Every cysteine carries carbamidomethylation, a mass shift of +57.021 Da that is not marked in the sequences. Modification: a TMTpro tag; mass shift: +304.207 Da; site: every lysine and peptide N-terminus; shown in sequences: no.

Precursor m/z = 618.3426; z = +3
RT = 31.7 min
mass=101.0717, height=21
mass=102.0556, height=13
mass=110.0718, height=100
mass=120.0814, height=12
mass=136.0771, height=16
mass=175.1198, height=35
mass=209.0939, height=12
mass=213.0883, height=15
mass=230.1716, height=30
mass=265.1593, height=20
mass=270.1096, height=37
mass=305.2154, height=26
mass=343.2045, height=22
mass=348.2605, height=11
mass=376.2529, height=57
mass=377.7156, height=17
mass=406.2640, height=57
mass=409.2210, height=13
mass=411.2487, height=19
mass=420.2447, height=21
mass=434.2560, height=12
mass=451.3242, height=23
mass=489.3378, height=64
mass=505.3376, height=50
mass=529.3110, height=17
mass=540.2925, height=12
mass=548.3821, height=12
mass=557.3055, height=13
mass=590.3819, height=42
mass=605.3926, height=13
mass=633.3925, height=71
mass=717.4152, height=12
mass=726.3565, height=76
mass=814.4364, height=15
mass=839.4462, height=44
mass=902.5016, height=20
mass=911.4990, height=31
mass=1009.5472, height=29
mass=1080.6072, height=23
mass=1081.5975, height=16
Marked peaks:
110.0718	imm. H
726.3565	y6
633.3925	b3
406.2640	b1
505.3376	b2
839.4462	y7
175.1198	y1
1009.5472	y9
305.2154	cleaved tag
101.0717	imm. Q
411.2487	y3
605.3926	a3
102.0556	imm. E
540.2925	y4
Candidates:
- TVQPNGLLGEEHVR (0.90)
PTMs: only the fixed ones
Monoisotopic mass: 1852.0128 Da
Precursor mass error: -3.7 ppm
Intensity explained: 49%
From protein: FK506-binding protein 15 (Fkbp15, Q6P9Q6)
Residues: 1062-1075
Stretches of unproven order: P4-N5, G6-L7, G9-E10, H12-V13

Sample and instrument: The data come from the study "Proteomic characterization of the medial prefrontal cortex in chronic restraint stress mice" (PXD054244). The specimen is from Mus musculus. Sample conditions: material: medial prefrontal cortex. Cleavage enzyme: trypsin. Tandem mass spectra were obtained on Orbitrap Fusion Lumos.